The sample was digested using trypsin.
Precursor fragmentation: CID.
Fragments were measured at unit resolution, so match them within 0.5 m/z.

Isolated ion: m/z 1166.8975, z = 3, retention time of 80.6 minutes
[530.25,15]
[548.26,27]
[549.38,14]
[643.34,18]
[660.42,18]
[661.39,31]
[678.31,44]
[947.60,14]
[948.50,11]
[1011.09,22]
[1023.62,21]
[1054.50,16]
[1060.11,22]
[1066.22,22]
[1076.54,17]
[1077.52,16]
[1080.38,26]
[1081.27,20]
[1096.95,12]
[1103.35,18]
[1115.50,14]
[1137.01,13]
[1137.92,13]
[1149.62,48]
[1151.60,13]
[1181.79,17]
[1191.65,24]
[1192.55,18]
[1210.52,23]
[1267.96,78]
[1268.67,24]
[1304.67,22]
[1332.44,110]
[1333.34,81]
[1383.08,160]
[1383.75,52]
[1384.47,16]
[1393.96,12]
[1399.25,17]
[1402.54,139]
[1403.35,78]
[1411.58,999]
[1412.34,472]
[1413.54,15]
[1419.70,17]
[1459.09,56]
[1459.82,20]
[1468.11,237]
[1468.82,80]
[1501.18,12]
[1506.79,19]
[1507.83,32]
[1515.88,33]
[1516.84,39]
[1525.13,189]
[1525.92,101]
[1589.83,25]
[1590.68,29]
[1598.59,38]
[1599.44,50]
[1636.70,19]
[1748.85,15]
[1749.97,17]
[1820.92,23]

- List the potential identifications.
    SSEFNLGTEDFILLLALESDIDENFHIDSSK (firm, 99%)

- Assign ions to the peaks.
  1411.58 [y25++], 1468.11 [y26++], 1525.13 [y27++], 1383.08 [y24++], 1402.54 [y12-NH3 or y25-H2O++], 1332.44 [y23++], 678.31 [b6], 1598.59 [y28++], 1515.88 [y27-H2O++], 661.39 [b6-NH3], 548.26 [b5-NH3], 1191.65 [y10], 1304.67 [y11], 1023.62 [y18++], 1192.55 [y10 isotope]